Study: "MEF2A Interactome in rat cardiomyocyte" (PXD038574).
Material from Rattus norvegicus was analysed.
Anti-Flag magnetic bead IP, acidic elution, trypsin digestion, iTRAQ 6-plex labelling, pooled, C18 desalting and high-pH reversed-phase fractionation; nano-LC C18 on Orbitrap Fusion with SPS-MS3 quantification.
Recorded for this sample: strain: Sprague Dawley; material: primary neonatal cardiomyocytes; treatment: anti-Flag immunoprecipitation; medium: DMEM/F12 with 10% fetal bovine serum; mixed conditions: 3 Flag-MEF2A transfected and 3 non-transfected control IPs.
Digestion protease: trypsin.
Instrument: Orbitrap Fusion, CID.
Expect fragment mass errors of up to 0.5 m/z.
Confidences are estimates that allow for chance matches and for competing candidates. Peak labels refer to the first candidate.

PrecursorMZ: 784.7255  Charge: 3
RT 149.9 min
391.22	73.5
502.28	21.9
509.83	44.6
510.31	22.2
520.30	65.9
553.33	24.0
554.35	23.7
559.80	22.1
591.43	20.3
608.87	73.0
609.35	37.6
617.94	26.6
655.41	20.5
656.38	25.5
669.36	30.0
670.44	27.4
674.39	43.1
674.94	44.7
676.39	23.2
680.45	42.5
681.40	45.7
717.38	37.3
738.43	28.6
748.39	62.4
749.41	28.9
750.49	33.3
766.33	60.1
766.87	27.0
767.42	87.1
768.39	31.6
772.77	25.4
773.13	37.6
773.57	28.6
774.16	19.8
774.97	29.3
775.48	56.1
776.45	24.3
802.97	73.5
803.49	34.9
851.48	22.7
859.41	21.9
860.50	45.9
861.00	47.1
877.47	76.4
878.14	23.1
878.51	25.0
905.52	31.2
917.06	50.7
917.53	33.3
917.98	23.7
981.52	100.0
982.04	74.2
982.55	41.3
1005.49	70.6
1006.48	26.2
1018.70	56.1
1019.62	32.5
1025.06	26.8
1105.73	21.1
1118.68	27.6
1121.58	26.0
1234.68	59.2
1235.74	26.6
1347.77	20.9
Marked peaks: 391.22 (y3), 520.30 (y4), 748.39 (y6), 877.47 (y7), 1005.49 (y8), 1118.68 (y9), 559.80 (y9++), 676.39 (b3), 905.52 (b5), 1018.70 (b6), 1105.73 (b7), 553.33 (b7++), 1234.68 (b8), 617.94 (b8++), 1347.77 (b9), 674.39 (b9++), 738.43 (b10++), 802.97 (b11++), 860.50 (b12++), 917.06 (b13++), 981.52 (b14++), 1025.06 (b15++), 502.28 (y4-H2O), 859.41 (y7-H2O), 608.87 (b8-H2O++), 851.48 (b12-H2O++), 749.41 (y6 13C), 1006.48 (y8 13C), 1019.62 (b6 13C), 1235.74 (b8 13C)
Top candidate: [iTRAQ8plex]-ELETQISELQEDLESER
Certainty: very high, 99%
Formula: C91[13C]7H162N25[15N]O40 | Calculated mass: 2351.1647 Da | Error: -4.3 ppm | Explained intensity: 51% | Backbone bonds with an ion: 12 of 16 | Species: Rattus norvegicus | Precursor neutral mass: 2351.155 Da | Stretches of unproven order: E1-E3, T4-Q5, E16-R17